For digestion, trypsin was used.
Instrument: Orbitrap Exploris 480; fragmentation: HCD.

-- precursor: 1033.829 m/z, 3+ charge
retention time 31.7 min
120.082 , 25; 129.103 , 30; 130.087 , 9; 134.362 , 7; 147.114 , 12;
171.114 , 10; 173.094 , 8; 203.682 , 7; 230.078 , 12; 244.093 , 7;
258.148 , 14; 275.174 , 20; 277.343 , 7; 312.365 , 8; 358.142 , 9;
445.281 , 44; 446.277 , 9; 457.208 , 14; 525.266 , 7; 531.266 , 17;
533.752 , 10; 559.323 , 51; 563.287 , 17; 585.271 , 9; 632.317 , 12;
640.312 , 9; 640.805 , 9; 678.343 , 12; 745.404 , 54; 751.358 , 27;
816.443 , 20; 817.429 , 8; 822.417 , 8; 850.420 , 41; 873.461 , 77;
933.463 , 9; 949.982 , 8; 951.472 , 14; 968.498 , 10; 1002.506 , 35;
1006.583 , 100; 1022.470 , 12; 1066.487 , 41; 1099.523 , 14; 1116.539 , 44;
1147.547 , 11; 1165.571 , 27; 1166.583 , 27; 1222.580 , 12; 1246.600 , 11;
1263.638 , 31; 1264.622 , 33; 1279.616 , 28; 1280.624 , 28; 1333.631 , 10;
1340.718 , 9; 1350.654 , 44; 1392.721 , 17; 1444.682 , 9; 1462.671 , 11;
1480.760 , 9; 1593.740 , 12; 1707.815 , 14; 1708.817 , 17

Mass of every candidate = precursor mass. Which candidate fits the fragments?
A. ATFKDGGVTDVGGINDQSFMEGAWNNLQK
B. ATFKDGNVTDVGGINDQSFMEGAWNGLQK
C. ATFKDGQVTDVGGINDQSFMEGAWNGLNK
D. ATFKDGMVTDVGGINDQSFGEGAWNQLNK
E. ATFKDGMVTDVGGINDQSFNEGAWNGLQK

ATFKDGMVTDVGGINDQSFNEGAWNGLQK, labeled E. Matching the b and y ions to the spectrum gives 5 for A, 12 for B, 3 for C, 17 for D and 23 for E.

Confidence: 0.99
Assigned peaks:
* 120.08 = imm(F)
* 129.10 = y1-H2O
* 130.09 = y1-NH3
* 147.11 = y1
* 171.11 = internal-GI
* 173.09 = b2
* 230.08 = internal-ND
* 244.09 = internal-DQ
* 258.15 = y2-NH3
* 275.17 = y2
* 358.14 = internal-NDQ
* 445.28 = y4
* 533.75 = b10²⁺
* 559.32 = y5
* 563.29 = b5
* 632.32 = y11²⁺
* 640.31 = b13²⁺
* 745.40 = y6
* 751.36 = b7
* 816.44 = y7
* 850.42 = b8
* 873.46 = y8
* 933.46 = b9-H2O
* 951.47 = b9
* 1002.51 = y9
* 1066.49 = b10
* 1099.52 = y10-NH3
* 1116.54 = y10
* 1147.55 = b11-H2O
* 1165.57 = b11
* 1166.58 = b11 iso1
* 1222.58 = b12
* 1246.60 = y11-NH3
* 1263.64 = y11
* 1279.62 = b13
* 1280.62 = b13 iso1
* 1333.63 = y12-NH3
* 1350.65 = y12
* 1593.74 = y14
* 1707.82 = y15
* 1708.82 = y15 iso1